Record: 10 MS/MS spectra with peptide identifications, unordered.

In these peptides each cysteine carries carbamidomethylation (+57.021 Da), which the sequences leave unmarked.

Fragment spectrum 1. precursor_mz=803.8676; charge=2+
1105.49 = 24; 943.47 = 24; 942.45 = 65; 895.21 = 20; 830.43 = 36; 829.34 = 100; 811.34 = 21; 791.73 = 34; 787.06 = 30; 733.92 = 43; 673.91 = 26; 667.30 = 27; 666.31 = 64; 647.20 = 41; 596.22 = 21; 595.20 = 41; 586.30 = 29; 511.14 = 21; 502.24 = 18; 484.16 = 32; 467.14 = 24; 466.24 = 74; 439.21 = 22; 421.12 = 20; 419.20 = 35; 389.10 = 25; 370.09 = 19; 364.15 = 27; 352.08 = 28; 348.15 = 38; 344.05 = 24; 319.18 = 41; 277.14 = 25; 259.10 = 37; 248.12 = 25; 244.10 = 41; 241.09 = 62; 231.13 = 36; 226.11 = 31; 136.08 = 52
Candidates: {"EEENYLYAEFATK": "very strong"}
Elemental formula: C73H103N15O26
Calculated mass: 1605.7199 Da
Bond coverage: 9 of 12
Precursor neutral mass: 1605.721 Da
Ions assigned: [(248.12, "y2"), (319.18, "y3"), (466.24, "y4"), (595.20, "y5"), (666.31, "y6"), (829.34, "y7"), (942.45, "y8"), (1105.49, "y9"), (259.10, "b2"), (502.24, "b4"), (811.34, "y7-18"), (241.09, "b2-18"), (370.09, "b3-18"), (484.16, "b4-18"), (647.20, "b5-18"), (231.13, "a2"), (136.08, "imm Y"), (467.14, "y4 isotope"), (667.30, "y6 isotope"), (830.43, "y7 isotope"), (943.47, "y8 isotope")]

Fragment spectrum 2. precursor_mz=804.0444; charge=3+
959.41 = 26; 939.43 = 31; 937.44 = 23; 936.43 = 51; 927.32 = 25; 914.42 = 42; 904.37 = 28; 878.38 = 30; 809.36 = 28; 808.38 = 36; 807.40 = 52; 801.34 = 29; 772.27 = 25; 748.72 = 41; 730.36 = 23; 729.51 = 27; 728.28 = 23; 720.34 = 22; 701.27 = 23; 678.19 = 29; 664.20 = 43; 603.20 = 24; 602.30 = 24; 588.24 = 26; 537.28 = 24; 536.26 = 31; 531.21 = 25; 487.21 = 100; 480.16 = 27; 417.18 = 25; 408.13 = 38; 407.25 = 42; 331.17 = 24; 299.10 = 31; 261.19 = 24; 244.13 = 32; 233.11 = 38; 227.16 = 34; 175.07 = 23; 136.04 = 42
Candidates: {"M(+15.99)LFTYGDTPEGM(+15.99)VESALEFIK": "strong"}
Elemental formula: C108H164N22O36S2
Calculated mass: 2409.1120 Da
Bond coverage: 6 of 20
Precursor neutral mass: 2409.111 Da
Ions assigned: [(407.25, "y3"), (536.26, "y4"), (720.34, "y6"), (807.40, "y7"), (936.43, "y8"), (261.19, "b2"), (927.32, "b8-18"), (233.11, "a2"), (701.27, "a6"), (136.04, "imm Y"), (937.44, "y8 isotope")]

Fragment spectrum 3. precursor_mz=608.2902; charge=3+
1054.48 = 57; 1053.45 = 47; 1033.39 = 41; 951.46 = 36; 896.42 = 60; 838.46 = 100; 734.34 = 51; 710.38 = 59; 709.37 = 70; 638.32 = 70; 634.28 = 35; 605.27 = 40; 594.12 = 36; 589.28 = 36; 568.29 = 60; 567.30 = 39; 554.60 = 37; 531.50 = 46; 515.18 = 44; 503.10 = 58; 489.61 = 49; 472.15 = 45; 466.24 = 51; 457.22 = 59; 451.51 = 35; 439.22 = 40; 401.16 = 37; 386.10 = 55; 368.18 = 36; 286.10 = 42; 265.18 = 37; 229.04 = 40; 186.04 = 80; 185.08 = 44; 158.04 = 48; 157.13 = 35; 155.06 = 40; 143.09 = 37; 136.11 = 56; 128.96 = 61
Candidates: {"NAEAANQASQEAATYGVK": "very strong"}
Elemental formula: C75H119N23O30
Calculated mass: 1821.8493 Da
Bond coverage: 9 of 17
Precursor neutral mass: 1821.849 Da
Ions assigned: [(466.24, "y4"), (567.30, "y5"), (638.32, "y6"), (709.37, "y7"), (838.46, "y8"), (1053.45, "y10"), (186.04, "b2"), (386.10, "b4"), (457.22, "b5"), (158.04, "a2"), (136.11, "imm Y")]

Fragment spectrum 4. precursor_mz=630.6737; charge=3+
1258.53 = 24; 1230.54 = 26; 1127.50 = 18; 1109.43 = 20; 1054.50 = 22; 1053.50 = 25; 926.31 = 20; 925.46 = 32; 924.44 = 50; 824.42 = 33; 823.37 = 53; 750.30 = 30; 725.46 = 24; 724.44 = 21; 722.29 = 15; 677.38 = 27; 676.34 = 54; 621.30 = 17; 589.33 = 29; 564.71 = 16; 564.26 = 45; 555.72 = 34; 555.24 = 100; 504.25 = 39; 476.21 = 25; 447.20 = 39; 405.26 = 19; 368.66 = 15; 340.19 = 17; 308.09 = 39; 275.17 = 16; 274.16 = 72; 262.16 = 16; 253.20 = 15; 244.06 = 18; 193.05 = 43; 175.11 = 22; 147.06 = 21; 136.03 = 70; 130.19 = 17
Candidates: {"RKEPVNLETFSLSDVR": "very strong"}
Elemental formula: C82H136N24O27
Calculated mass: 1889.0007 Da
Bond coverage: 9 of 15
Precursor neutral mass: 1888.999 Da
Ions assigned: [(175.11, "y1"), (274.16, "y2"), (476.21, "y4"), (589.33, "y5"), (676.34, "y6"), (823.37, "y7"), (924.44, "y8"), (1053.50, "y9"), (724.44, "b6"), (677.38, "y6 isotope"), (824.42, "y7 isotope"), (925.46, "y8 isotope")]

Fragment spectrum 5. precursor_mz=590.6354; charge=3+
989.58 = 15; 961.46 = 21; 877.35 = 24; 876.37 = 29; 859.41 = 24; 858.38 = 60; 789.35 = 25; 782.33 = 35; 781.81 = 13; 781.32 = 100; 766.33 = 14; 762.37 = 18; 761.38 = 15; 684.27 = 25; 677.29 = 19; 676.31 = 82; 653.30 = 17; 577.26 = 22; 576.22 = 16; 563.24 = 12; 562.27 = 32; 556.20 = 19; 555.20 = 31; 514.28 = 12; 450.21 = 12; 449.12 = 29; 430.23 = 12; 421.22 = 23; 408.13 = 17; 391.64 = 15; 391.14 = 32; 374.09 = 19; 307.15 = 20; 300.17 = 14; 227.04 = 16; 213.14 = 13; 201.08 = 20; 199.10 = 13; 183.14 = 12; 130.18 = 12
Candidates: {"RYEINISLPEFTCK": "very strong"}
Elemental formula: C79H124N20O24S
Calculated mass: 1768.8818 Da
Bond coverage: 10 of 13
Precursor neutral mass: 1768.884 Da
Ions assigned: [(307.15, "y2"), (408.13, "y3"), (555.20, "y4"), (684.27, "y5"), (781.32, "y6"), (449.12, "b3"), (562.27, "b4"), (676.31, "b5"), (789.35, "b6"), (876.37, "b7"), (989.58, "b8"), (858.38, "b7-18"), (421.22, "a3"), (761.38, "a6"), (391.14, "y6^2 or y3-17"), (430.23, "b7-17^2 or b7-18^2"), (450.21, "b3 isotope"), (563.24, "b4 isotope"), (677.29, "b5 isotope"), (859.41, "b7-18 isotope")]

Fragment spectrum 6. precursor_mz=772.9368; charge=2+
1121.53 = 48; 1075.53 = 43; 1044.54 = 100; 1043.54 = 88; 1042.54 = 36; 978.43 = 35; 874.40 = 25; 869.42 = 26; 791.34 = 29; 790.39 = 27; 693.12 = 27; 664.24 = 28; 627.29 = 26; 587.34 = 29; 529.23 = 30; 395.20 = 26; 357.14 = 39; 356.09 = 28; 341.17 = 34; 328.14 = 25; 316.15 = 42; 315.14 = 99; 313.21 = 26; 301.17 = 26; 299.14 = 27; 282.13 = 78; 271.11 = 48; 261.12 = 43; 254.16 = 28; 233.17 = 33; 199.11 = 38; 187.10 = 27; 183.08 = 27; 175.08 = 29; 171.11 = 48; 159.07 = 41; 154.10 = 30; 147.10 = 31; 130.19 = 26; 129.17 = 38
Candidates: {"KVIEWVIDQVTSK": "strong"}
Elemental formula: C71H117N17O21
Calculated mass: 1543.8610 Da
Bond coverage: 4 of 12
Precursor neutral mass: 1543.859 Da
Ions assigned: [(147.10, "y1"), (790.39, "y7"), (1075.53, "y9"), (341.17, "b3"), (129.17, "y1-18"), (529.23, "y9-18^2"), (313.21, "a3"), (159.07, "imm W")]

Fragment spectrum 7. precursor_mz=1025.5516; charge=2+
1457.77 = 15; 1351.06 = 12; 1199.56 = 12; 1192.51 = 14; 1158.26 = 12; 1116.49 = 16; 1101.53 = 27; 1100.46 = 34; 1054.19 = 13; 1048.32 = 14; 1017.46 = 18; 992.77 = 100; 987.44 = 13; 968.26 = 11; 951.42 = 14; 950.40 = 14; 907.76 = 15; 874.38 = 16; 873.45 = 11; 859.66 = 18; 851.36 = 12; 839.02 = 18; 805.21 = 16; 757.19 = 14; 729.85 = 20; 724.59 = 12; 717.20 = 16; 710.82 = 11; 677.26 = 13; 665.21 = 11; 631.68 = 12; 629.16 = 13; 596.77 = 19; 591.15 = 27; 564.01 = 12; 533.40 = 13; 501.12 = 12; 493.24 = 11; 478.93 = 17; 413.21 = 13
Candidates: {"ILHETEQVLLSASTPQQR": "strong"}
Elemental formula: C88H148N26O30
Calculated mass: 2049.0855 Da
Bond coverage: 6 of 17
Precursor neutral mass: 2049.089 Da
Ions assigned: [(629.16, "y5"), (874.38, "y8"), (987.44, "y9"), (1100.46, "y10"), (1199.56, "y11"), (493.24, "b4"), (851.36, "b7"), (950.40, "b8"), (413.21, "y3-18"), (1101.53, "y10 isotope")]

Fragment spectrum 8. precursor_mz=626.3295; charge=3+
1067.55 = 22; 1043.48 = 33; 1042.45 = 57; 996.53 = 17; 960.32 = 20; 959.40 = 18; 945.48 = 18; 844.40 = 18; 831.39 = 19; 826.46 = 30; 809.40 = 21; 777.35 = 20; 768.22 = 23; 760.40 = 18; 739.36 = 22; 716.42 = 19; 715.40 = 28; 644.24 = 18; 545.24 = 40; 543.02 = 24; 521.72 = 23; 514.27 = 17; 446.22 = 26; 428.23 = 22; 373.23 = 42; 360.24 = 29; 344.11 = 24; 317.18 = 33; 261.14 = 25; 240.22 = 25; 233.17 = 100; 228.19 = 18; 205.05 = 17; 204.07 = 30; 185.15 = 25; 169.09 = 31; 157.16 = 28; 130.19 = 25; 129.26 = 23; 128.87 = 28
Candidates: {"M(+15.99)IM(+15.99)GLEKPTEGIVELGK": "very strong"}
Elemental formula: C81H141N19O27S2
Calculated mass: 1875.9686 Da
Bond coverage: 9 of 16
Precursor neutral mass: 1875.967 Da
Ions assigned: [(204.07, "y2"), (317.18, "y3"), (446.22, "y4"), (545.24, "y5"), (715.40, "y7"), (844.40, "y8"), (945.48, "y9"), (1042.45, "y10"), (521.72, "y10^2"), (809.40, "y15^2"), (261.14, "b2"), (428.23, "y4-18"), (826.46, "y8-18"), (233.17, "a2"), (1043.48, "y10 isotope")]

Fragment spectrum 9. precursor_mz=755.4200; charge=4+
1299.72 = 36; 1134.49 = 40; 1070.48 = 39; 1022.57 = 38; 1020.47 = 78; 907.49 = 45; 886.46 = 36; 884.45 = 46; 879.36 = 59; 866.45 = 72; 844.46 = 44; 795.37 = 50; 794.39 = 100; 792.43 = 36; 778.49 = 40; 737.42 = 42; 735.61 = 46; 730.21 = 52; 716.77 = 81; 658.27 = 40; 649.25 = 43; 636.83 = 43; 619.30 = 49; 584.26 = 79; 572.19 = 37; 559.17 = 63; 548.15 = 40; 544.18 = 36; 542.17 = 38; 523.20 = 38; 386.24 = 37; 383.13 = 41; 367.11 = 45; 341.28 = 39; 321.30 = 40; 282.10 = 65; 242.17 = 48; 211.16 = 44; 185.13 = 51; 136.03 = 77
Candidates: {"LVGTTGELLQSYPLALTQLLISYHM(+15.99)IK": "strong"}
Elemental formula: C139H228N32O40S
Calculated mass: 3017.6511 Da
Bond coverage: 6 of 26
Precursor neutral mass: 3017.651 Da
Ions assigned: [(544.18, "y4"), (794.39, "y6"), (907.49, "y7"), (1020.47, "y8"), (658.27, "b7"), (884.45, "b9"), (185.13, "a2"), (242.17, "a3 or y2-18"), (879.36, "y15^2 or b17^2"), (136.03, "imm Y"), (795.37, "y6 isotope")]

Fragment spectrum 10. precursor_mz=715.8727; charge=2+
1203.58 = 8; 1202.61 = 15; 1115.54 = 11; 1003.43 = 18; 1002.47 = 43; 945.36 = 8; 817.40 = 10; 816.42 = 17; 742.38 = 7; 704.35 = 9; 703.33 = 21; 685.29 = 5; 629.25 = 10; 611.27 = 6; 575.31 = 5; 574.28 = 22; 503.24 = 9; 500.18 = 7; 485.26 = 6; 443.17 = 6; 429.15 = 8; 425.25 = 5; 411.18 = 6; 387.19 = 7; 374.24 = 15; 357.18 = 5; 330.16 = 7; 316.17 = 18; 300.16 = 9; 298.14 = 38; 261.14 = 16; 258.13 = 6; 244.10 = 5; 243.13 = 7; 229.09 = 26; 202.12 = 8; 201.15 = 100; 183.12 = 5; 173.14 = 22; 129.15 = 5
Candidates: {"DISLGEIEAELNK": "very strong"}
Elemental formula: C61H103N15O24
Calculated mass: 1429.7300 Da
Bond coverage: 10 of 12
Precursor neutral mass: 1429.731 Da
Ions assigned: [(261.14, "y2"), (374.24, "y3"), (503.24, "y4"), (574.28, "y5"), (703.33, "y6"), (816.42, "y7"), (945.36, "y8"), (1002.47, "y9"), (1115.54, "y10"), (1202.61, "y11"), (229.09, "b2"), (316.17, "b3"), (429.15, "b4"), (129.15, "y1-18"), (243.13, "y2-18"), (357.18, "y3-17"), (485.26, "y4-18"), (685.29, "y6-18"), (298.14, "b3-18"), (411.18, "b4-18"), (201.15, "a2"), (575.31, "y5 isotope"), (704.35, "y6 isotope"), (817.40, "y7 isotope"), (1003.43, "y9 isotope"), (1203.58, "y11 isotope")]

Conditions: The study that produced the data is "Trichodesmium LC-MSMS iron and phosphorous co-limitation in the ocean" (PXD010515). Organism(s): Trichodesmium erythraeum IMS101. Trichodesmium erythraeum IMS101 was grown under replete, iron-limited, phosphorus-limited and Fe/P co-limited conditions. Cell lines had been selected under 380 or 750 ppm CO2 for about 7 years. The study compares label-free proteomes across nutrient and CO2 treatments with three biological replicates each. The sample: strain: IMS101. For digestion, trypsin was used. Source instrument: Orbitrap Fusion. Fragments were measured at unit resolution, so match them within 0.5 m/z.